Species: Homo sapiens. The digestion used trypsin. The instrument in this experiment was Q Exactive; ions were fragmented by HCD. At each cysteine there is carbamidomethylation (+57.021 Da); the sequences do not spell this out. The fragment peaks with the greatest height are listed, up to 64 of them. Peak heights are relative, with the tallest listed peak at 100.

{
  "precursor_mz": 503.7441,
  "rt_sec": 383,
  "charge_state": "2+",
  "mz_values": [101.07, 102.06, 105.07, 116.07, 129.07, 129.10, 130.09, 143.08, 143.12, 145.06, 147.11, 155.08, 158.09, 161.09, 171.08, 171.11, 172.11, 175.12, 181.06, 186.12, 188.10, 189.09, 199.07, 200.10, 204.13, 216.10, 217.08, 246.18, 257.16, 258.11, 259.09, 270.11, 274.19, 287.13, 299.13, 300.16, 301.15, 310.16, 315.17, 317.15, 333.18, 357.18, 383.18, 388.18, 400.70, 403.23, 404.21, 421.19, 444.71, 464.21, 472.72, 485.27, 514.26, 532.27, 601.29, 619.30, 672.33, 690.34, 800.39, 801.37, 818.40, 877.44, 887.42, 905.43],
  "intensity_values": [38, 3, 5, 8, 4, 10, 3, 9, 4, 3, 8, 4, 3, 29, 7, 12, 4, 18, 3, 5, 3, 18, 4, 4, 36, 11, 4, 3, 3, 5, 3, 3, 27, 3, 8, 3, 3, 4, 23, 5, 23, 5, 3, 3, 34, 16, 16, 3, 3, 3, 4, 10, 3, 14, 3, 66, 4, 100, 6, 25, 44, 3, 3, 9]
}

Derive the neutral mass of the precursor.
It comes to 1005.474 Da, via (m/z − 1.00728) × 2.

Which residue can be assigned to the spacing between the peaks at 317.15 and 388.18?
The residue matching the gap of 71.03 is alanine (A), residue mass 71.04.

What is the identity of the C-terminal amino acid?
R (arginine).

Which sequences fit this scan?
TSQASEEVR (0.99)

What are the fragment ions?
y6 690.34, y5 619.30, y7 818.40, immonium Q 101.07, y7-H2O^2 400.70, a2 161.09, y2 274.19, y7-NH3 801.37, y1 175.12, b2 189.09, y3 403.23, y4 532.27, internal-SQ 216.10, y8 905.43, b3-H2O 299.13, b2-H2O 171.08, y7-H2O 800.39, b3 317.15, internal-SE 217.08, internal-QA 200.10, y6-H2O 672.33, internal-SE-H2O 199.07, y5^2 310.16, internal-QA-CO 172.11, y2-NH3 257.16, y8-NH3^2 444.71, y8-H2O 887.42, y5-H2O^2 301.15, b4 388.18, internal-SQ-CO 188.10, y4-H2O 514.26, immonium E 102.06, y5-H2O 601.29, internal-SQA 287.13, y1-NH3 158.09, internal-EE 259.09

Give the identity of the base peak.
Peak m/z 690.34 -> y6: the last 6 residues (ASEEVR), charge 1+.